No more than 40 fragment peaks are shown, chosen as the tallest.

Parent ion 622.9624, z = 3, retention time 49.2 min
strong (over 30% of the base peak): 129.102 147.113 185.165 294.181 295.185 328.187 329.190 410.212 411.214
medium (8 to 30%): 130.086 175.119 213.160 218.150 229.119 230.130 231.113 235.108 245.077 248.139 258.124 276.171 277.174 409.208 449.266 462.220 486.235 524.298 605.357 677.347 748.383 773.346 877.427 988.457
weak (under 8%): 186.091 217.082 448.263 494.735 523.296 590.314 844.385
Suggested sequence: QFIDETGAQEASKDEAK
Est. probability: 0.90
Mods: none; Molecular formula: C78H123N21O32; Monoisotopic mass: 1865.8643 Da; Mass error: +0.6 ppm; Cleavages seen: 7 of 16; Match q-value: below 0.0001; Measured neutral mass: 1865.865 Da
Interpreted peaks:
147.113 → y1+
129.102 → y1-H2O+
130.086 → y1-NH3+
748.383 → y7+
677.347 → y6+
218.150 → y2+
877.427 → y8+
248.139 → a2+
773.346 → b7-H2O+
486.235 → b4-H2O+
258.124 → b2-H2O+
988.457 → y9-NH3+
462.220 → y4+
590.314 → y5+
844.385 → b8-H2O+
494.735 → y9-NH3++

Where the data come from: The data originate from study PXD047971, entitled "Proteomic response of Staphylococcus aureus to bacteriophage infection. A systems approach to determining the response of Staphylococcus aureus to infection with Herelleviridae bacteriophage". The sample was obtained from Staphylococcus aureus. Cells were lysed with lysostaphin and deoxycholate, reduced with TCEP, alkylated with chloroacetamide, precipitated with chloroform-methanol, digested with trypsin and desalted on C18. Analysis was by nanoLC reversed-phase C18 on a Q Exactive HF-X with nano-ESI. For digestion, trypsin was used.